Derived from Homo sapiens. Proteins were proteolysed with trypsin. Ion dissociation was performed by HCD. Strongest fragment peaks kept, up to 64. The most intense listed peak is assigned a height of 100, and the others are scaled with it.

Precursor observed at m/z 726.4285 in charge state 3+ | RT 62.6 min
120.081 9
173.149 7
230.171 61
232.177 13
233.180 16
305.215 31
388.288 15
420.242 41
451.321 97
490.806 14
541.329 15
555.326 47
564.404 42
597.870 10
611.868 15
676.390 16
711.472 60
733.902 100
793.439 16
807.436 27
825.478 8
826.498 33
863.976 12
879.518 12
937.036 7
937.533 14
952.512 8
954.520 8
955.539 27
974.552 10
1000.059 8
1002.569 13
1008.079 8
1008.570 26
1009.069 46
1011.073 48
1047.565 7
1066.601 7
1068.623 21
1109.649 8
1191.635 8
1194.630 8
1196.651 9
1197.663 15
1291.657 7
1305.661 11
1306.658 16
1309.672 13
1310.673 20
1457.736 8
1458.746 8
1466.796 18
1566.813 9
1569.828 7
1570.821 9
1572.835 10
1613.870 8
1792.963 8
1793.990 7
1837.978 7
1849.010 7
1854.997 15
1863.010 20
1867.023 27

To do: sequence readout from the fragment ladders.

Precursor (3+) at m/z 726.4285: neutral mass 2176.264 Da.

From a start of water plus a proton (19.018), the y ions read from the C-terminal end:
y1 451.321: +432.303 = K(+304.21)
y2 564.404: +113.083 = L/I
y3 711.472: +147.068 = F
y4 826.498: +115.026 = D
y5 955.539: +129.041 = E
y6 1068.623: +113.084 = L/I
y7 1197.663: +129.040 = E
Remainder from the last y ion to MH+: 979.61 = a stretch that the mass alone does not identify

Series: b; read from: N-terminus; start: a proton (1.007):
b1 420.242: +419.235 = D with the terminal +304.21
b ion 1109.649: +689.407 = a stretch that the mass alone does not identify
b ion 1466.796: +357.147 = a stretch that the mass alone does not identify
b ion 1613.870: +147.074 = F
Whole peptide (MH+, less water) minus the last b ion: 545.39 = tentatively K(+304.21) + L/I, order unknown

The complement of y 1197.663 lies 560.37 from b 420.242: tentatively K(+304.21) + Q, order unknown

Combined: [TMTpro]-D[560.37 Da]ELEDFLK[TMTpro]. These steps give only the mass of each gap. L = Leu or Ile.

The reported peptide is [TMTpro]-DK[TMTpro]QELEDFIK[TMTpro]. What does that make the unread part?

560.37 Da is K[TMTpro]Q, whose residues add up to 560.361.
The whole peptide comes to 2176.256 Da, against 2176.264 measured.

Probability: 0.99
Fragment assignments:
b7++	733.902
y1	451.321
y3	711.472
b4++	555.326
y2	564.404
b1	420.242
y4	826.498
whole tag	305.215
b8++	807.436
y5	955.539
y6	1068.623
b7	1466.796
b6++	676.390
b5++	611.868
y7	1197.663
b3++	490.806
y5-H2O	937.533
b9++	863.976
y9++	879.518
immonium F	120.081
b4	1109.649
b8	1613.870